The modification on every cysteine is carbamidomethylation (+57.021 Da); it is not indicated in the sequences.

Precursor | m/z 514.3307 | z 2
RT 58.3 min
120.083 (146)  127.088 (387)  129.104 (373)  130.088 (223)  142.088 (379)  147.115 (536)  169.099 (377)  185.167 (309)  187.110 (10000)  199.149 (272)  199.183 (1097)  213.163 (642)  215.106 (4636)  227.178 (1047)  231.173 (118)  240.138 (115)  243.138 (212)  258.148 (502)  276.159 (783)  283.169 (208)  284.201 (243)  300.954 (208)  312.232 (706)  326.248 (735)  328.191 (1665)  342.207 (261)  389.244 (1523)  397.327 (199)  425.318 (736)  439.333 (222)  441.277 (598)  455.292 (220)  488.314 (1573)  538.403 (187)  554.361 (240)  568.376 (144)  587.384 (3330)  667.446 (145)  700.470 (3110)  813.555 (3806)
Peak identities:
129.104  y1-H2O
130.088  y1-NH3
147.115  y1
185.167  int. VL-CO
187.110  a2
199.149  int. VV
199.183  int. LL-CO
213.163  int. VL
215.106  b2
227.178  int. LL
243.138  int. LE
258.148  y2-H2O
276.159  y2
312.232  int. LVV
326.248  int. VLL
328.191  b3
342.207  int. VLE
389.244  y3
425.318  int. VLLV
441.277  b4
488.314  y4
587.384  y5
700.470  y6
813.555  y7
Rank 1: DVLLVVLEK, firm
Molecular formula: C48H86N10O14; Theoretical neutral mass: 1026.6325 Da; Bond coverage: 7 of 8; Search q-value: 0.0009; Protein match: Segregation and condensation protein B (scpB, A0A1D2KAI4); Position in protein: 36-44; Precursor neutral mass: 1026.647 Da; Order not fixed by the main ion series: D1-V2

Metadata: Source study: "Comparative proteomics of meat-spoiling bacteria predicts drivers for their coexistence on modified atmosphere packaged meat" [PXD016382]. Protease for the digest: trypsin. The instrument was Q Exactive HF-X, and the fragmentation method was HCD.